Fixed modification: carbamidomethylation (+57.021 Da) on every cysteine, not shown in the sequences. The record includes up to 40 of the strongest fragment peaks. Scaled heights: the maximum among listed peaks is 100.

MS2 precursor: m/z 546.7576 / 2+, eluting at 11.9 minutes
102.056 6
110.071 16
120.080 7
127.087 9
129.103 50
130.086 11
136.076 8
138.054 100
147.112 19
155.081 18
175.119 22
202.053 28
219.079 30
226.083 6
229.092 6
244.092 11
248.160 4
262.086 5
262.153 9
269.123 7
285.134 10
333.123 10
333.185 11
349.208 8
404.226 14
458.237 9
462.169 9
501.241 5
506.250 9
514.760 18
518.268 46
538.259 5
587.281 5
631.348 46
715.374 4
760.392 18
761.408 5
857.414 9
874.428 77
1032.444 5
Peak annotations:
* 175.119 = y1 +R
* 262.153 = y2 +S
* 333.185 = y3 +A
* 404.226 = y4 +A
* 518.268 = y5 +N
* 631.348 = y6 +I
* 760.392 = y7 +E
* 874.428 = y8 +N
* 219.079 = b2 +AM[Oxidation]
* 333.123 = b3 +N
* 462.169 = b4 +E
* 501.241 = y5-17
* 857.414 = y8-17
* 155.081 = b2-64
* 269.123 = b3-64
* 514.760 = parent-64^2
* 226.083 = int NE-18
* 244.092 = int NE
* 262.086 = int M[Oxidation]N
* 102.056 = immonium E
Rank 1: AM[Oxidation]NEINAASR
Match confidence: 0.99
Modifications: oxidation on M2 | Precursor error: -2.1 ppm | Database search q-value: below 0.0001 | Species: Arabidopsis thaliana | Neutral mass: 1091.501 Da | Order not fixed by the main ion series: A1-M2

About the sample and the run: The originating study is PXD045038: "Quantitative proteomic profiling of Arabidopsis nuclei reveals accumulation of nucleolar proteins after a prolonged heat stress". Sampled organism(s): Arabidopsis thaliana. Percoll-gradient nuclei isolation from seedlings; nuclear proteins stacked in SDS-PAGE gel, in-gel trypsin digestion; nanoAcquity nanoLC coupled to Q Exactive Plus, data-dependent acquisition, label-free XIC quantification (Proline). Conditions of this sample: strain: Col-0; material: seedling nuclei; time: 15-day-old seedlings; medium: MS medium with 1% sucrose; extract: nuclear protein extract. The digestion used trypsin. Spectra were acquired on Q Exactive Plus.